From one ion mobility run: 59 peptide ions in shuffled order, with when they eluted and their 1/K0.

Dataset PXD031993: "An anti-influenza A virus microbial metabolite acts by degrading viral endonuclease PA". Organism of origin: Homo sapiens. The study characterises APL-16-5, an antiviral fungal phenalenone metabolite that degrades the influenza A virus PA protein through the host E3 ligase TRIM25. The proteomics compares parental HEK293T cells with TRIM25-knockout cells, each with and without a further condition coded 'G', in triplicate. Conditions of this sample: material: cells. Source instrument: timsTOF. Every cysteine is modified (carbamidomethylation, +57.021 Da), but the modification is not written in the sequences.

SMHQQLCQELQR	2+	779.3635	19.4	1.038
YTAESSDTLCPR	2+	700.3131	18.3	0.993
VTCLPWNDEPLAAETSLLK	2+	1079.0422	79.2	1.254
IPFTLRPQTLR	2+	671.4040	45.0	1.015
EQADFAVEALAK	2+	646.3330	47.5	0.957
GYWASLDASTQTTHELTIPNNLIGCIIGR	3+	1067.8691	83.6	1.047
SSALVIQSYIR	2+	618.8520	53.3	0.922
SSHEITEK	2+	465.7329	6.0	0.787
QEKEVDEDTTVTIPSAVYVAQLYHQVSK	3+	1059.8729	70.6	1.281
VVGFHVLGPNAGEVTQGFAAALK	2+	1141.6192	71.4	1.294
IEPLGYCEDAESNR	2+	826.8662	31.4	1.072
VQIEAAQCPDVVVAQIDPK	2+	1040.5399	56.6	1.204
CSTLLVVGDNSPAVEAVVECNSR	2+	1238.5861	65.5	1.317
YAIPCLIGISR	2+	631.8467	66.3	0.940
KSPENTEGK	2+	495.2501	0.4	0.838
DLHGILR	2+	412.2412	26.9	0.790
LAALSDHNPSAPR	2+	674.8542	16.2	0.983
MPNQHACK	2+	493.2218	5.3	0.822
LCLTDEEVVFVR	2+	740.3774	63.6	1.024
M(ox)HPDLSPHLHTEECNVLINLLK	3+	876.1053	61.5	1.016
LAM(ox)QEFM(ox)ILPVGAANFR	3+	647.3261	73.4	0.955
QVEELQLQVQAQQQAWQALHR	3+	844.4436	61.6	1.064
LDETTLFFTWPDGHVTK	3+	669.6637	74.1	0.854
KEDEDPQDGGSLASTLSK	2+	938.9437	25.1	1.116
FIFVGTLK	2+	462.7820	58.4	0.808
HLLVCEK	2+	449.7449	11.5	0.846
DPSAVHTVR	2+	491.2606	12.5	0.851
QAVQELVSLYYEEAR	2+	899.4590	72.1	1.130
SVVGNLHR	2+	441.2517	10.5	0.815
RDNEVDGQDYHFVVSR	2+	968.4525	28.4	1.121
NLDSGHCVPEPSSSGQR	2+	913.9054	13.4	1.090
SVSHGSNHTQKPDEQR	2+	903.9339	2.3	1.063
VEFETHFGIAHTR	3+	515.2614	32.5	0.839
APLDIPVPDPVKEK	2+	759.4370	51.9	1.040
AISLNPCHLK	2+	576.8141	27.4	0.938
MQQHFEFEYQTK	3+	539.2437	32.3	0.837
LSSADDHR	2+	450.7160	4.4	0.801
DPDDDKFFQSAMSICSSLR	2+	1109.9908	70.9	1.227
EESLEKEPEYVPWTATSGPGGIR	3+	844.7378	53.5	0.955
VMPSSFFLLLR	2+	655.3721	85.6	0.954
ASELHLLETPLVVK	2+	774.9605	59.7	1.091
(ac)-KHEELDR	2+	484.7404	1.4	0.819
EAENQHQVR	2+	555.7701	3.4	0.873
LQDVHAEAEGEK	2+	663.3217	8.1	0.984
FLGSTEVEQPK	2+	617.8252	27.6	0.955
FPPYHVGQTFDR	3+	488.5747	36.2	0.797
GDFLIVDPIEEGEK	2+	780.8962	67.4	1.029
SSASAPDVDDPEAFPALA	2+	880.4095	66.3	1.083
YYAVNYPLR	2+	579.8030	40.7	0.909
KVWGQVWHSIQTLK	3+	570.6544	47.5	0.843
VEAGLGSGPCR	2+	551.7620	14.3	0.867
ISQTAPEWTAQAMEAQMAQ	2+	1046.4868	64.9	1.213
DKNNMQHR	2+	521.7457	0.2	0.825
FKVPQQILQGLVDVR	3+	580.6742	73.6	0.850
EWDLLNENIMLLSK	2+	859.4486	84.4	1.090
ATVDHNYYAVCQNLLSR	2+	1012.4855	44.3	1.181
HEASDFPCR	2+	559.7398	9.6	0.850
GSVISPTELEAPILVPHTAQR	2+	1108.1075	64.7	1.277
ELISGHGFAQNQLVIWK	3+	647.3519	61.4	0.846